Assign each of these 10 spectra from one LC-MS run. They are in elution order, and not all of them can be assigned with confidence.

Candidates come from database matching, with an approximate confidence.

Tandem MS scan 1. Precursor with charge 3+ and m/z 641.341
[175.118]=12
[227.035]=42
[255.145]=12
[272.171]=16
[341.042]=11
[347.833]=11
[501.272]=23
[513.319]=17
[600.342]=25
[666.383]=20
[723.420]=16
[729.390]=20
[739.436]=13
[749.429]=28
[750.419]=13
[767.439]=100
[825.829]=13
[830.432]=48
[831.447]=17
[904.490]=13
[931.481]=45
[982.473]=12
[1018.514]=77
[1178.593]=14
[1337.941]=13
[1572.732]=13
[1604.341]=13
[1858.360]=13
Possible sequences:
  (cam)-RPELLTHSTTEVTQPR | 70%
Measured neutral mass: 1921.001 Da
Interpreted peaks: 767.439: b(6); 1018.514: y(9); 830.432: y(7); 931.481: y(8); 749.429: b(6)-H2O; 600.342: y(5); 501.272: y(4); 666.383: b(5); 729.390: y(6); 272.171: y(2); 750.419: b(6)-NH3; 904.490: b(7); 255.145: y(2)-NH3; 175.118: y(1)

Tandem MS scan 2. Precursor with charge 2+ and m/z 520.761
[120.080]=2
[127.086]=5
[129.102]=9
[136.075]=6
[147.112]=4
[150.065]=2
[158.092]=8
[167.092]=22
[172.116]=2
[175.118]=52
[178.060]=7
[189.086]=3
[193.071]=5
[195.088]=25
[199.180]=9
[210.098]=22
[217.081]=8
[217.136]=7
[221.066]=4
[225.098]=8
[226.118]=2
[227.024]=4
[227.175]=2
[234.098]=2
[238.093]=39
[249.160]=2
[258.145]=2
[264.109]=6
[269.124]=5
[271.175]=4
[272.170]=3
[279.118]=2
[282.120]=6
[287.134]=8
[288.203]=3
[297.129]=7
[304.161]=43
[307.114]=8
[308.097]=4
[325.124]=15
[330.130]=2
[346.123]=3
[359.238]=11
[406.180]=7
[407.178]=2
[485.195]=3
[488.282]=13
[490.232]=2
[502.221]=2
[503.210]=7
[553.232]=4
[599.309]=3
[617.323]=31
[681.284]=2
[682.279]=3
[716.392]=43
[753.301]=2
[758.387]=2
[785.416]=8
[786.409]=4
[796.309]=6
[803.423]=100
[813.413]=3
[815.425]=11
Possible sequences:
  (carb)-GHSVEEALR | 85%
Share of listed intensity explained: 60%
Bond coverage: 7 of 8
Measured neutral mass: 1039.507 Da
Residues the ladder does not order: G1-H2
Interpreted peaks: 803.423: y(7); 175.118: y(1); 716.392: y(6); 238.093: b(2); 617.323: y(5); 210.098: a(2); 325.124: b(3); 488.282: y(4); 359.238: y(3); 307.114: b(3)-H2O; 158.092: y(1)-NH3; 785.416: y(7)-H2O; 225.098: int. HS; 406.180: b(4)-H2O; 297.129: a(3); 271.175: y(2)-NH3; 553.232: b(5); 682.279: b(6); 599.309: y(5)-H2O; 288.203: y(2); 330.130: int. EEA

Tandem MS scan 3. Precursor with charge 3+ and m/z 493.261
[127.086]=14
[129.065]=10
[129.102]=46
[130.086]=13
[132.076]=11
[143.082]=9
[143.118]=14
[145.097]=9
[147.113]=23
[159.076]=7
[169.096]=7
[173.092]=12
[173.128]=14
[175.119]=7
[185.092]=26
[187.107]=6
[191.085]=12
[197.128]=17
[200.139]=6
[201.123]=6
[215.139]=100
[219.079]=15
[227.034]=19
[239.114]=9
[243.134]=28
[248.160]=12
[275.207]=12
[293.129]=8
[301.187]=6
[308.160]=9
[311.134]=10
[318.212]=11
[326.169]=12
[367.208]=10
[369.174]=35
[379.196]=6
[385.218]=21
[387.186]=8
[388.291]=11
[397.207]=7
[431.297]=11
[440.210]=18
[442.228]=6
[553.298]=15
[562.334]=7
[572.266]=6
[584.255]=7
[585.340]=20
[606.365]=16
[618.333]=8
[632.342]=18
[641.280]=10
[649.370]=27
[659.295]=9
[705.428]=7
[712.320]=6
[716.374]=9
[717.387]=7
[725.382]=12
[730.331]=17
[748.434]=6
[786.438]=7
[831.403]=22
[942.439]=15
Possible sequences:
  AKDEQSAVSMLK(carb)K | 90%
Share of listed intensity explained: 24%
Bond coverage: 9 of 12
Measured neutral mass: 1476.761 Da
Residues the ladder does not order: A1-K2, D3-Q5
Interpreted peaks: 129.102: y(1)-H2O; 649.370: y(5); 147.113: y(1); 632.342: y(5)-NH3; 730.331: b(7); 130.086: y(1)-NH3; 318.212: y(2); 431.297: y(3); 641.280: b(6)-H2O; 659.295: b(6); 562.334: y(4); 748.434: y(6); 301.187: y(2)-NH3; 200.139: b(2); 712.320: b(7)-H2O; 572.266: b(5)

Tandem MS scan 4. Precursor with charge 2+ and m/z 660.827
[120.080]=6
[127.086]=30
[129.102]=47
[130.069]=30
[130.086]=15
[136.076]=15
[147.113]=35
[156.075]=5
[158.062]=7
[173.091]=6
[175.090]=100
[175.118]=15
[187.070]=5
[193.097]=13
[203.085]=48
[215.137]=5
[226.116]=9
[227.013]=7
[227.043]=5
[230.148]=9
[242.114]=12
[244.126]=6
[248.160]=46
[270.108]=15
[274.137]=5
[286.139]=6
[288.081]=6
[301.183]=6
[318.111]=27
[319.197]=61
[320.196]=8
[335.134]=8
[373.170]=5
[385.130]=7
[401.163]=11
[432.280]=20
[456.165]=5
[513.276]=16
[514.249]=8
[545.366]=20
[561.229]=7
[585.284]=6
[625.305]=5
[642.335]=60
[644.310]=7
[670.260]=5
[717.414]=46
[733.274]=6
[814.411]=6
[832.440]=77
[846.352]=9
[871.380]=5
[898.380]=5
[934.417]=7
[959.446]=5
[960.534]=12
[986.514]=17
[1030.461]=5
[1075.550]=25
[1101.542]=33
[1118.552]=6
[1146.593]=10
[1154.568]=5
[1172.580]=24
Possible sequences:
  MADK(carb)DGDLIATK | 85%
Share of listed intensity explained: 60%
Bond coverage: 9 of 11
Measured neutral mass: 1319.639 Da
Residues the ladder does not order: M1-A2, G6-D7
Interpreted peaks: 175.090: a(2); 832.440: y(8); 319.197: y(3); 203.085: b(2); 129.102: y(1)-H2O; 248.160: y(2); 717.414: y(7); 147.113: y(1); 1101.542: y(10)-NH3; 318.111: b(3); 1172.580: y(11)-NH3; 545.366: y(5); 432.280: y(4); 986.514: y(9)-NH3; 130.086: y(1)-NH3; 401.163: int. DGDL; 230.148: y(2)-H2O; 301.183: y(3)-H2O; 286.139: int. GDL; 288.081: int. DGD; 173.091: int. AT; 187.070: int. AD

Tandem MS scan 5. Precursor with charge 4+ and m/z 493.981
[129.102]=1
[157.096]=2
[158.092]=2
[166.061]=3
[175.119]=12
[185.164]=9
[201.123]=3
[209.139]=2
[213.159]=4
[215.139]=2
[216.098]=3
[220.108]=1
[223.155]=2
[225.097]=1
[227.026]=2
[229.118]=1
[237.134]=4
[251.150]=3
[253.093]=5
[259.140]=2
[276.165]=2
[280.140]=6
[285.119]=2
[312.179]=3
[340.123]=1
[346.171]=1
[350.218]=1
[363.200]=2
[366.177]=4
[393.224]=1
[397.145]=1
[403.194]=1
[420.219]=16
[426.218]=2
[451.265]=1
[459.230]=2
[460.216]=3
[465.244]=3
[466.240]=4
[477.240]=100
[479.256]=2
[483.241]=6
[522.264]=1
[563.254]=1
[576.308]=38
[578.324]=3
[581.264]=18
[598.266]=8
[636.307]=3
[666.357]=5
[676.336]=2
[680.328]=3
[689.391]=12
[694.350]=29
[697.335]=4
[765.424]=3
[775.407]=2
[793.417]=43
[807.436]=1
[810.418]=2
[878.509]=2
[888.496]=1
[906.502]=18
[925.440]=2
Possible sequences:
  (carb)-VHLENMGSHDIVDGNHR | 40%
Measured neutral mass: 1971.895 Da
Interpreted peaks: 175.119: y(1); 598.266: y(5); 280.140: b(2); 483.241: y(4); 697.335: y(6); 312.179: y(2); 636.307: b(5); 925.440: y(8); 158.092: y(1)-NH3; 426.218: y(3); 810.418: y(7); 522.264: b(4); 393.224: b(3)

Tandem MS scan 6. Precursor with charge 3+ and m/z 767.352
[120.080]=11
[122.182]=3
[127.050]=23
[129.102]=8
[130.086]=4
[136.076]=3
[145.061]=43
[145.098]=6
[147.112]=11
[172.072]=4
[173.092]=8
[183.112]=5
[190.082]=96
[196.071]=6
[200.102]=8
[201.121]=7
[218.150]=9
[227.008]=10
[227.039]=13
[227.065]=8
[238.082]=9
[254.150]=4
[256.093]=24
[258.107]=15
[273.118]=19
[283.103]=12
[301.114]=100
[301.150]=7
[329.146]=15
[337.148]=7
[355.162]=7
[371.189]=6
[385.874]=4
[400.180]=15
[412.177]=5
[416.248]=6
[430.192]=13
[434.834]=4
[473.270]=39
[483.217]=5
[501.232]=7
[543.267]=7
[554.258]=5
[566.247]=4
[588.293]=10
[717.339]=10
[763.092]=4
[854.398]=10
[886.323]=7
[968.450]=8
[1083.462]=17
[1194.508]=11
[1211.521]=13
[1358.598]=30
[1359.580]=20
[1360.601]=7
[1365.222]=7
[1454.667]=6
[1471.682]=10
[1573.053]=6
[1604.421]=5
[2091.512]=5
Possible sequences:
  (cam)-DQVTAQEIFQDNHEDGPTAK | 75%
Measured neutral mass: 2299.034 Da
Interpreted peaks: 301.114: b(2); 145.061: a(1); 473.270: y(5); 1358.598: y(12); 273.118: a(2); 1083.462: y(10); 258.107: int. QE; 400.180: b(3); 329.146: int. AQE; 430.192: int. TAQE; 1211.521: y(11); 283.103: b(2)-H2O; 147.112: y(1); 1194.508: y(11)-NH3; 120.080: F immonium; 717.339: y(7); 1471.682: y(13); 588.293: y(6); 854.398: y(8); 218.150: y(2); 200.102: int. AQ; 968.450: y(9); 129.102: y(1)-H2O; 173.092: int. TA; 301.150: int. TAQ; 201.121: y(2)-NH3; 501.232: b(4); 1454.667: y(13)-NH3; 371.189: int. QEI; 416.248: y(4); 145.098: int. TA-CO; 554.258: b(5)-H2O; 483.217: b(4)-H2O; 130.086: y(1)-NH3

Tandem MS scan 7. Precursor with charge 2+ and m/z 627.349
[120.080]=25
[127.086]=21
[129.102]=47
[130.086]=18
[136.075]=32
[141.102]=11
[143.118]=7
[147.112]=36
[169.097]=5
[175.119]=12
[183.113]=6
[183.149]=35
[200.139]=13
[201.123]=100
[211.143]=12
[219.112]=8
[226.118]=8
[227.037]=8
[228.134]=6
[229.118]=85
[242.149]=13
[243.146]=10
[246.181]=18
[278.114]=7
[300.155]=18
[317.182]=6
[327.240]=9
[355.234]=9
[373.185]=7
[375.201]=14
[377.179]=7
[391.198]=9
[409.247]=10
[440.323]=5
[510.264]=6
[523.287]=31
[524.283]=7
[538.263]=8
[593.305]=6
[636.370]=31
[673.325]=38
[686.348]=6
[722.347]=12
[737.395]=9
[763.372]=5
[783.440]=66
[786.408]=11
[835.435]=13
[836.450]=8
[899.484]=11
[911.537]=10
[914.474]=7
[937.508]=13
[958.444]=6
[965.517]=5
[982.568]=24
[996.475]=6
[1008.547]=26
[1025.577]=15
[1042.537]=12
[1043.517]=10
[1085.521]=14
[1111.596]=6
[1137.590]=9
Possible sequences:
  VEAK(carb)FINYVK | 90%
Share of listed intensity explained: 61%
Bond coverage: 8 of 9
Measured neutral mass: 1252.683 Da
Residues the ladder does not order: V1-E2
Interpreted peaks: 201.123: a(2); 229.118: b(2); 783.440: y(6); 129.102: y(1)-H2O; 147.112: y(1); 136.075: Y immonium; 636.370: y(5); 523.287: y(4); 1008.547: y(8)-NH3; 120.080: F immonium; 130.086: y(1)-NH3; 246.181: y(2); 300.155: b(3); 1025.577: y(8); 375.201: int. FIN; 200.139: int. IN-CO; 937.508: y(7)-NH3; 409.247: y(3); 243.146: int. AK(carb); 391.198: int. INY; 1137.590: y(9)-NH3; 538.263: int. FINY; 278.114: int. NY; 377.179: int. NYV; 228.134: int. IN

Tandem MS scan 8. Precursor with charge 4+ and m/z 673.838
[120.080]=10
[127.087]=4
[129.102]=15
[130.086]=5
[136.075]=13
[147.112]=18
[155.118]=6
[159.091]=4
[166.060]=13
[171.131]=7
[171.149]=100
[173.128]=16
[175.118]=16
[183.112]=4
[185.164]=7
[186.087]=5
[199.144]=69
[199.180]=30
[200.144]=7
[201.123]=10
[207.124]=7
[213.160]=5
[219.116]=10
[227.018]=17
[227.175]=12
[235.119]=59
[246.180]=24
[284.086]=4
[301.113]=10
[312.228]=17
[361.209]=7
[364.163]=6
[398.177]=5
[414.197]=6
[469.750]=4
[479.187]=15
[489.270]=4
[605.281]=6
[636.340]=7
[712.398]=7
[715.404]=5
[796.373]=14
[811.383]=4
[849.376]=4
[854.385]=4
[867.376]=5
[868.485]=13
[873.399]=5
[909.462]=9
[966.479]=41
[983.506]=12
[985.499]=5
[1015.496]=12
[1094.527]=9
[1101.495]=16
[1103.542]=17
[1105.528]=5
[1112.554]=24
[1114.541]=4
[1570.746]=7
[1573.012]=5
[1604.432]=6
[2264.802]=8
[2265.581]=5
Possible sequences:
  VVILGQDPYHGPNQAHGLC(cam)FSVQR | 90%
Share of listed intensity explained: 41%
Bond coverage: 10 of 23
Measured neutral mass: 2691.323 Da
Residues the ladder does not order: L4-H10, G11-A15, S21-Q23
Interpreted peaks: 171.149: a(2); 199.144: b(2); 966.479: y(8); 1103.542: y(9); 312.228: b(3); 175.118: y(1); 796.373: y(6); 136.075: Y immonium; 301.113: int. GQD; 120.080: F immonium; 909.462: y(7); 636.340: y(5); 1570.746: y(14); 414.197: int. LGQD; 489.270: y(4)

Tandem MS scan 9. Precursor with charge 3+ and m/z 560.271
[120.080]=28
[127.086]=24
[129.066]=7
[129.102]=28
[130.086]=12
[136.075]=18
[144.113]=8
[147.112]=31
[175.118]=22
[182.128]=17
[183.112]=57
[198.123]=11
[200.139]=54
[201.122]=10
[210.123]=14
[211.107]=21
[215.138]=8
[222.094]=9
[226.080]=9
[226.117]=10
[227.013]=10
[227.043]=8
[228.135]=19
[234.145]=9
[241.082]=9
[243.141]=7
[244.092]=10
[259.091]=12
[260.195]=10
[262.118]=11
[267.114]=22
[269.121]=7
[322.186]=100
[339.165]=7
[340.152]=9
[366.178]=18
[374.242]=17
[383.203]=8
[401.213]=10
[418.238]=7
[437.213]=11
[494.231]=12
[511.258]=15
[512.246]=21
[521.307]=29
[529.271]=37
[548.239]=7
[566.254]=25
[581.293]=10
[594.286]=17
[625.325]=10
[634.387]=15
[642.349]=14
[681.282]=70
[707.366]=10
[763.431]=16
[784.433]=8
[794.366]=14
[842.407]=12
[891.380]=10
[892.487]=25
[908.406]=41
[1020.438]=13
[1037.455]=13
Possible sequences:
  (carb)-KAGTQIENIDEDFR | 80%
Measured neutral mass: 1677.791 Da
Interpreted peaks: 322.186: y(2); 681.282: y(5); 200.139: int. NI-CO; 908.406: y(7); 529.271: b(5); 120.080: F immonium; 566.254: y(4); 175.118: y(1); 512.246: b(5)-NH3; 228.135: int. NI; 511.258: b(5)-H2O; 794.366: y(6); 642.349: b(6); 1037.455: y(8); 437.213: y(3); 891.380: y(7)-NH3; 226.117: b(2)-NH3; 244.092: int. EN; 401.213: b(4); 625.325: b(6)-NH3; 226.080: int. EN-H2O; 144.113: a(1); 383.203: b(4)-H2O; 243.141: b(2); 129.066: int. AG; 548.239: y(4)-H2O

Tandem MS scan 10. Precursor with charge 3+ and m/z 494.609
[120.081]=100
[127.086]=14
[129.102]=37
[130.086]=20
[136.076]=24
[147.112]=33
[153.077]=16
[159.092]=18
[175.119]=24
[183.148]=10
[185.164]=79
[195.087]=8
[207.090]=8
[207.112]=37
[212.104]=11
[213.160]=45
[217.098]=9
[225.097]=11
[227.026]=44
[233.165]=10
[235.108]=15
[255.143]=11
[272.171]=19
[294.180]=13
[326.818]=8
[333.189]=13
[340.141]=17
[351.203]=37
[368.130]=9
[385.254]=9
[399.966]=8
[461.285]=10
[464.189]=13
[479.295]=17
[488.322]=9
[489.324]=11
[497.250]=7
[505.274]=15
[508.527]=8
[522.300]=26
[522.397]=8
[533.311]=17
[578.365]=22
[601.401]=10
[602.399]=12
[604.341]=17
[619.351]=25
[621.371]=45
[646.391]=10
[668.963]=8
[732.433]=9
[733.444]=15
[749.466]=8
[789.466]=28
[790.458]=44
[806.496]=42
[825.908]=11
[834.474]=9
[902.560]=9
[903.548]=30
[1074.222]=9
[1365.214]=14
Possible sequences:
  VLFSSNGGVVK(carb)GFK | 90%
Share of listed intensity explained: 40%
Bond coverage: 7 of 13
Measured neutral mass: 1480.805 Da
Residues the ladder does not order: V1-L2, F3-N6, G7-V9
Interpreted peaks: 120.081: F immonium; 185.164: a(2); 213.160: b(2); 621.371: y(5); 129.102: y(1)-H2O; 351.203: y(3); 147.112: y(1); 522.300: y(4); 130.086: y(1)-NH3; 604.341: y(5)-NH3; 505.274: y(4)-NH3; 333.189: y(3)-H2O; 294.180: y(2); 834.474: y(8)

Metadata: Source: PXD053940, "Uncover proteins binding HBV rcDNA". The sample is from Homo sapiens. Conditions of this sample: strain: HepG2-NTCP-K7; material: cell extract; time: 5 min; extract: streptavidin bead pull-down, urea elution. For digestion, trypsin was used. Instrument and fragmentation method: Orbitrap Exploris 480, HCD.